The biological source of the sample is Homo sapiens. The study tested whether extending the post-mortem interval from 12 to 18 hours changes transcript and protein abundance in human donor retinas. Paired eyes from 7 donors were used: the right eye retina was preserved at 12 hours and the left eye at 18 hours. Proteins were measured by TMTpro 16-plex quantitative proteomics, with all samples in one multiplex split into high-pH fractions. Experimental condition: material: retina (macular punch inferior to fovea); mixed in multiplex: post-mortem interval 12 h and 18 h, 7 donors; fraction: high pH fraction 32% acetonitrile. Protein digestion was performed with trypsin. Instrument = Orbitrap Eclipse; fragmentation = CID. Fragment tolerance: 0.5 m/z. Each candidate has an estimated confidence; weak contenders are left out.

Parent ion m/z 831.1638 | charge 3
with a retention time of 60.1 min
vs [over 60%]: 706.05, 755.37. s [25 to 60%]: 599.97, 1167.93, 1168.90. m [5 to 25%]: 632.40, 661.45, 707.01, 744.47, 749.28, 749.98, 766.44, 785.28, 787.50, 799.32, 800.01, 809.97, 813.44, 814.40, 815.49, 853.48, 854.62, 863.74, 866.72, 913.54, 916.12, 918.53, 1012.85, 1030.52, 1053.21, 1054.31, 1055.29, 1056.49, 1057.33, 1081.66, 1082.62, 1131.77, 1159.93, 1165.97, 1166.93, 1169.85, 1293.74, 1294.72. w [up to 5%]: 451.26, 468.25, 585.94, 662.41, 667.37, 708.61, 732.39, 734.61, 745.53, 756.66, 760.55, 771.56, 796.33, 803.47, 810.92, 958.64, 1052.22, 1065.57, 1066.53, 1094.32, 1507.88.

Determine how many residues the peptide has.
Its length is 14 residues.

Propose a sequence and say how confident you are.
(tmtpro)-YAQVK(tmtpro)PDGTYVK(tmtpro)PL (prob. 0.99)

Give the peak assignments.
y3 661.45 | y4 760.55 | y7 1081.66 | y9 1293.74 | y10++ 863.74 | y13++ 1012.85 | b1 468.25 | b3 667.37 | b4 766.44 | b5++ 599.97 | b7++ 706.05 | b8++ 734.61 | b10++ 866.72 | b11++ 916.12 | b12+++ 755.37 | y3 isotope 662.41 | y7 isotope 1082.62 | y9 isotope 1294.72